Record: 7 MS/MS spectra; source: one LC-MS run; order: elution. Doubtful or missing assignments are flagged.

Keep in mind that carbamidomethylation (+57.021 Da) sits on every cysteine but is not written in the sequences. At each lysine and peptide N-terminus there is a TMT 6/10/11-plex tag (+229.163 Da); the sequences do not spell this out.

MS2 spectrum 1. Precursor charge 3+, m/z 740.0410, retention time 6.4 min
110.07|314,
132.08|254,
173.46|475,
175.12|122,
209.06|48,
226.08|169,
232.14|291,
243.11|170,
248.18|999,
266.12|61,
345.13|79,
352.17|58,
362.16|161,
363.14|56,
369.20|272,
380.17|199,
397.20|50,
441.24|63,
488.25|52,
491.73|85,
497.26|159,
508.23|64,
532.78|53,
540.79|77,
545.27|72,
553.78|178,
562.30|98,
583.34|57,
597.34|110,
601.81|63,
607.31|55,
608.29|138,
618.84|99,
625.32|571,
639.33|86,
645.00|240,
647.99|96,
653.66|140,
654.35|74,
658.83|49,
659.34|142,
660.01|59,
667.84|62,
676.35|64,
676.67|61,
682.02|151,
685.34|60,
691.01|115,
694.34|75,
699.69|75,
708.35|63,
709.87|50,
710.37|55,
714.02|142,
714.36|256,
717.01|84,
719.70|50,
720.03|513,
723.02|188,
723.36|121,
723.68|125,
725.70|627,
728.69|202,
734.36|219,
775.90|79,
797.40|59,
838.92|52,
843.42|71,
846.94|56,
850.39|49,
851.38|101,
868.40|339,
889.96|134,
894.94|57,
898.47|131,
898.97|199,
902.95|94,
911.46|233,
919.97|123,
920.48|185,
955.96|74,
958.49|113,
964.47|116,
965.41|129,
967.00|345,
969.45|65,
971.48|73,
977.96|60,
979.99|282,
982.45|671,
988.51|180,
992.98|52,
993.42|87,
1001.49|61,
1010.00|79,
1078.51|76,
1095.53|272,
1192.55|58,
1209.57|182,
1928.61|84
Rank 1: LVMTCAAFITM(+15.99)NPGYAGR - toss-up
Assigned peaks:
y9	982.45
y2	232.14
y10	1095.53
y7	734.36
y9-NH3	965.41
y1	175.12
y9++	491.73
y10-NH3	1078.51

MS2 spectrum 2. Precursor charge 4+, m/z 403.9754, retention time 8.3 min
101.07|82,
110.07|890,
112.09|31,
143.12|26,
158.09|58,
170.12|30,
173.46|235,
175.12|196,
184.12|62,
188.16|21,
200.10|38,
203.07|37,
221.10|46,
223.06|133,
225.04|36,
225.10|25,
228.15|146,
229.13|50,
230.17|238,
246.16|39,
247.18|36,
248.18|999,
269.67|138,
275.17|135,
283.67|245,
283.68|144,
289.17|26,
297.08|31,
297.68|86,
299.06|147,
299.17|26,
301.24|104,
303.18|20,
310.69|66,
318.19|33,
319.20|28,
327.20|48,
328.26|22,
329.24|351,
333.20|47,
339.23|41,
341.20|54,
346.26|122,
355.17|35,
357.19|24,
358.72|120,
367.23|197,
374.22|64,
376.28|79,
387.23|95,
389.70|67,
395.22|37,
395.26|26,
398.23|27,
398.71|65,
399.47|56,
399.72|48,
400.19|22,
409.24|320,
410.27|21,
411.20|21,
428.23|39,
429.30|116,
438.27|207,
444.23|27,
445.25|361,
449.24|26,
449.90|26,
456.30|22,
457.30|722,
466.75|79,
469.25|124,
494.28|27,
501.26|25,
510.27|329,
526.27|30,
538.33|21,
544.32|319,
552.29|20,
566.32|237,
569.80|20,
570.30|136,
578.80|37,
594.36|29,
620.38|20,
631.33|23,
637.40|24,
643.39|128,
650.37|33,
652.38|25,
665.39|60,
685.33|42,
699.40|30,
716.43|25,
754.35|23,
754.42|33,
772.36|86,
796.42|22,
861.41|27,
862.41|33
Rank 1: unassigned

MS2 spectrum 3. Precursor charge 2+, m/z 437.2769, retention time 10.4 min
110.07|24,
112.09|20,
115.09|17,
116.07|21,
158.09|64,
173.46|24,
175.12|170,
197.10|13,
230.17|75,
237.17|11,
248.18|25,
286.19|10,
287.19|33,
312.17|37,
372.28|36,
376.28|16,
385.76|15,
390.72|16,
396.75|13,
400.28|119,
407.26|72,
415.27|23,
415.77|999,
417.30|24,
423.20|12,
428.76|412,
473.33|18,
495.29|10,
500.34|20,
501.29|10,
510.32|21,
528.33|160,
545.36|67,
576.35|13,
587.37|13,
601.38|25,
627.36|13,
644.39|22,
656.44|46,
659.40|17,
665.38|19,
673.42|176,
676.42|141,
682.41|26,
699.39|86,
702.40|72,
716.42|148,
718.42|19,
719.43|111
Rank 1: no peptide assigned

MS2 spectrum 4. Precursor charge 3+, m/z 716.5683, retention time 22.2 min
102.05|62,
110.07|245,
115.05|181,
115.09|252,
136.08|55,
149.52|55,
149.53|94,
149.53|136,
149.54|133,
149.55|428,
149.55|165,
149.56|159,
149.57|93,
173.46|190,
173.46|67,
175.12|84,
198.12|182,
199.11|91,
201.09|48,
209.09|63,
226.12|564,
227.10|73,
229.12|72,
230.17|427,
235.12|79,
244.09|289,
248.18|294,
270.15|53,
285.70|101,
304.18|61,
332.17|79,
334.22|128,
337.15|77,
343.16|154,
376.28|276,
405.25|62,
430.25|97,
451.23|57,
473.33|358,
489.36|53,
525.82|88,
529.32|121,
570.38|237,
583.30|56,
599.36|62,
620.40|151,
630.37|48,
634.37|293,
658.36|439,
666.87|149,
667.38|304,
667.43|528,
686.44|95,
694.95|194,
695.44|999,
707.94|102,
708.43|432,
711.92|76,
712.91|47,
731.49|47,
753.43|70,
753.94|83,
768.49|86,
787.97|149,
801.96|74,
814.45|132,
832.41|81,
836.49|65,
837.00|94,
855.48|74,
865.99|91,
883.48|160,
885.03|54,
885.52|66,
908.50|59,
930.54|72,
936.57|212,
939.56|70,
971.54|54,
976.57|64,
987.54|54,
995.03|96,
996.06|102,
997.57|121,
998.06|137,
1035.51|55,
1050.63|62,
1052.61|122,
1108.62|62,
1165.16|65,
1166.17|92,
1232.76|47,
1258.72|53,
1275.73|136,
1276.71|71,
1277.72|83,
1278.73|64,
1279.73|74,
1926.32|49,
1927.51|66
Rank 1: not identified

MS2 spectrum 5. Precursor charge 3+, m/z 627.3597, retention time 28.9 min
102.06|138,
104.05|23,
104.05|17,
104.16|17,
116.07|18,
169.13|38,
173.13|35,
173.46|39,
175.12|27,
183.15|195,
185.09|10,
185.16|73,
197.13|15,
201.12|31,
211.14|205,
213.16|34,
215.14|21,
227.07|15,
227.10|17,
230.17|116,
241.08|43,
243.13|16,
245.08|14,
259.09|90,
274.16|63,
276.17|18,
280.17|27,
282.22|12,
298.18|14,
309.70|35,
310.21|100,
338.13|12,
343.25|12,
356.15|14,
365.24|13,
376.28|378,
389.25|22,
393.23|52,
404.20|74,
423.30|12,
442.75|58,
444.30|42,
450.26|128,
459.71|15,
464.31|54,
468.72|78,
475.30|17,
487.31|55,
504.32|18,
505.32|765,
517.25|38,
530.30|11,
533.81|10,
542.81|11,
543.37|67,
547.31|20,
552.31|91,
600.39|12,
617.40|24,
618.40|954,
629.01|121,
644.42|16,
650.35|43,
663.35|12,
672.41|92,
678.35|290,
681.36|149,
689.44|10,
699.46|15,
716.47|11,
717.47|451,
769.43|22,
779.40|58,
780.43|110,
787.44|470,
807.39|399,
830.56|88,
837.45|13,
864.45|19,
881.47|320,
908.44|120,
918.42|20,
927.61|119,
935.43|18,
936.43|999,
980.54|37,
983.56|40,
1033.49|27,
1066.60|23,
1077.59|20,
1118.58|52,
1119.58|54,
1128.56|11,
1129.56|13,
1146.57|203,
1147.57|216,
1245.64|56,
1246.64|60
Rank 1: no reliable match

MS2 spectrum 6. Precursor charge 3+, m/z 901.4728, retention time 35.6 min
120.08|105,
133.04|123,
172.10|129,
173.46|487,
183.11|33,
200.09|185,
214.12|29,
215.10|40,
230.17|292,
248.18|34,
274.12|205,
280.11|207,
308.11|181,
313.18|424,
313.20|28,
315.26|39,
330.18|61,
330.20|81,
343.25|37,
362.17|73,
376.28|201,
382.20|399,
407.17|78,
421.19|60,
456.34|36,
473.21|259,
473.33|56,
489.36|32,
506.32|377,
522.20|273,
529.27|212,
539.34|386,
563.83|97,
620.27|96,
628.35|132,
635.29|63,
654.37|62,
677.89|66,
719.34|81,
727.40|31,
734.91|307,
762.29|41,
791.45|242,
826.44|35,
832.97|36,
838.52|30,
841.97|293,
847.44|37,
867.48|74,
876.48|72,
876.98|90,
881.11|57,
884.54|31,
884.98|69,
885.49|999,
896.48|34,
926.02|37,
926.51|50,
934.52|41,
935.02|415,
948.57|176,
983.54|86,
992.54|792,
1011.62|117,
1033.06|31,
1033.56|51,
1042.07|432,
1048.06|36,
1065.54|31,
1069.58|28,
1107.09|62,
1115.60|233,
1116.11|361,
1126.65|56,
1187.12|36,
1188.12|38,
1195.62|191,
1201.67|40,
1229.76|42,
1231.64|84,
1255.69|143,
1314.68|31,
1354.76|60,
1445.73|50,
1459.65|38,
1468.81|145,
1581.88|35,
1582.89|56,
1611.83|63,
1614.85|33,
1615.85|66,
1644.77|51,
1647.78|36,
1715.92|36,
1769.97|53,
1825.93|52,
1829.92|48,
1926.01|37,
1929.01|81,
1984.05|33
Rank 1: no confident match

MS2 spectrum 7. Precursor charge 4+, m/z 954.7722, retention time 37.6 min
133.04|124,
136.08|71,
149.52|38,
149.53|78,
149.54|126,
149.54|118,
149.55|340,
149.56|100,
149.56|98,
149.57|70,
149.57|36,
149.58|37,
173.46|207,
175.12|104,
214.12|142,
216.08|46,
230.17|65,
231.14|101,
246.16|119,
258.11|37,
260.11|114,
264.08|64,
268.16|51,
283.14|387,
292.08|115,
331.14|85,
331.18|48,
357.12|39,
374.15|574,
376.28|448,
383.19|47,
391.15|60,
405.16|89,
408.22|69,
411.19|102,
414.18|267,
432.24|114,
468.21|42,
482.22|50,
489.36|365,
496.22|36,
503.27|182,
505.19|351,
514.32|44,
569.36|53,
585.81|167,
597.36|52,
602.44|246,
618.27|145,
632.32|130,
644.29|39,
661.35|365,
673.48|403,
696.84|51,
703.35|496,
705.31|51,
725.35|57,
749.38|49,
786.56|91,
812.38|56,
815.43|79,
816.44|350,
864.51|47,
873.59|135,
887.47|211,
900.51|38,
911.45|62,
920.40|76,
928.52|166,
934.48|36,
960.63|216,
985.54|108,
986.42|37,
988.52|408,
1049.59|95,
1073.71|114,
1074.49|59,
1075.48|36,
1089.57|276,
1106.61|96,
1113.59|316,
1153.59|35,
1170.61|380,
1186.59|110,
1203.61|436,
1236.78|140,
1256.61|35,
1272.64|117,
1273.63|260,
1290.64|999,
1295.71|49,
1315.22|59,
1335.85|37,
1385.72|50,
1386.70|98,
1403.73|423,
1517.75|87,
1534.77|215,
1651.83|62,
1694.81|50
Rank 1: no reliable match

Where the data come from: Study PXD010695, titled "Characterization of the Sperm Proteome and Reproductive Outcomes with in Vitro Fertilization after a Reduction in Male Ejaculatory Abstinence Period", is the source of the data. Sample origin: Homo sapiens. The sample: material: sperm from semen; clinical group: normal. The protein sample was treated with trypsin for digestion. Setup: Orbitrap Fusion, HCD.